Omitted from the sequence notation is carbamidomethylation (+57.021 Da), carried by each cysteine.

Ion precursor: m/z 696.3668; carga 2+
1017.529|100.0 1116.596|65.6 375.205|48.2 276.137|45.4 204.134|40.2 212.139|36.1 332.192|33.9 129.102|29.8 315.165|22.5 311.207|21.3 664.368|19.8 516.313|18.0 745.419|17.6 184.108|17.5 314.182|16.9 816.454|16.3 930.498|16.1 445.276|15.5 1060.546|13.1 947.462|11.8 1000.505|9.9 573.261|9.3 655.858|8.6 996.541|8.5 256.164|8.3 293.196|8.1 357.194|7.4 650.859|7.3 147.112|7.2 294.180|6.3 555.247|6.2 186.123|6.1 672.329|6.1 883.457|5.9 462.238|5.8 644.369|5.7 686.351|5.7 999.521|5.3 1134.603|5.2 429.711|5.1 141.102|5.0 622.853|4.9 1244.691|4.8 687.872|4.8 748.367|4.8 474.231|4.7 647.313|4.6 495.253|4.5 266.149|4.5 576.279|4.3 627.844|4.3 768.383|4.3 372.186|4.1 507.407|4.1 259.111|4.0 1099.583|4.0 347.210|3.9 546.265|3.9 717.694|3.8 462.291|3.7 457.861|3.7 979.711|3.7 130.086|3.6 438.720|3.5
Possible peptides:
* M(+15.99)KVSNATQAIQGK (0.99)
Modifications: oxidation on M1 | Cleavages seen: 12 of 12 | Source protein: SusC-like TonB-dependent receptor (Fjoh_3525, A5FE36) | Position in protein: 131-143 | Organism: Flavobacterium johnsoniae | Neutral mass: 1390.719 Da | Order not shown by the fragments: none
Marked peaks: y1 +K at 147.112; y2 +G at 204.134; y3 +Q at 332.192; y4 +I at 445.276; y5 +A at 516.313; y6 +Q at 644.369; y7 +T at 745.419; y8 +A at 816.454; y9 +N at 930.498; y10 +S at 1017.529; y11 +V at 1116.596; y12 +K at 1244.691; y12++ at 622.853; b2 +M(+15.99)K at 276.137; b3 +V at 375.205; b4 +S at 462.238; b5 +N at 576.279; b6 +A at 647.313; b7 +T at 748.367; b8++ +Q at 438.720; b9 +A at 947.462; b9++ at 474.231; b10 +I at 1060.546; y1-H2O at 129.102; y1-NH3 at 130.086; y2-H2O at 186.123; y3-H2O at 314.182; y3-NH3 at 315.165; y10-H2O at 999.521; y10-NH3 at 1000.505; y11-NH3 at 1099.583; b2-CH4SO at 212.139; b2-NH3 at 259.111; b3-CH4SO at 311.207; b3-H2O at 357.194; b8-H2O++ at 429.711; b9-CH4SO at 883.457; b10-CH4SO at 996.541; a3 at 347.210; parent-CH4SO++ at 664.368; VSNA internal at 372.186

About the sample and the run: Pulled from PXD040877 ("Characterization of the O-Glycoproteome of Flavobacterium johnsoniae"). In terms of species, the sample is from Flavobacterium johnsoniae UW101. Recorded for this sample: strain: UW101; extract: SDS-PAGE gel bands, trypsin digest. Protease: trypsin. The measurements were made on Orbitrap Fusion Lumos.